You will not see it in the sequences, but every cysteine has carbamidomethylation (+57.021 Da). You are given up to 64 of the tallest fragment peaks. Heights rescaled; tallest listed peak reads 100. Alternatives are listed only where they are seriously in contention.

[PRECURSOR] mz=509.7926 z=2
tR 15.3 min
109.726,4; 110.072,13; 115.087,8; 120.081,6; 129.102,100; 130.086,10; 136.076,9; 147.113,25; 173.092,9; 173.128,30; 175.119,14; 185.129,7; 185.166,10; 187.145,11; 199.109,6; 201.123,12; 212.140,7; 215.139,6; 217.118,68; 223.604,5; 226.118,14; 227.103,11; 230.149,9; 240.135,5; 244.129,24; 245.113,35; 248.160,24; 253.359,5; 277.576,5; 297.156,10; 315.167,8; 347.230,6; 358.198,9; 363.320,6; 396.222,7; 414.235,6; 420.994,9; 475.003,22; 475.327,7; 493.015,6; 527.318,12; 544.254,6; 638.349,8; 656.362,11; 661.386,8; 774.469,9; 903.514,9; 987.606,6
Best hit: TE[Methyl]LADKVTK
Assignment confidence: 0.80
Observed mass: 1017.571 Da
Fragment annotation:
- y1-18, 129.102
- y1-17, 130.086
- y1, 147.113
- a2, 217.118
- b2-18, 227.103
- y2-18, 230.149
- b2, 245.113
- y2, 248.160
- internal ADK, 315.167
- y3, 347.230
- b3, 358.198
- internal ADKV, 414.235
- y4, 475.327
- b5, 544.254
- y6, 661.386
- y7, 774.469

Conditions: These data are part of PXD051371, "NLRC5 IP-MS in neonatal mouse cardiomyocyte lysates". Sample organism: Mus musculus. Digestion enzyme: trypsin. Spectra were recorded on Q Exactive HF using HCD fragmentation.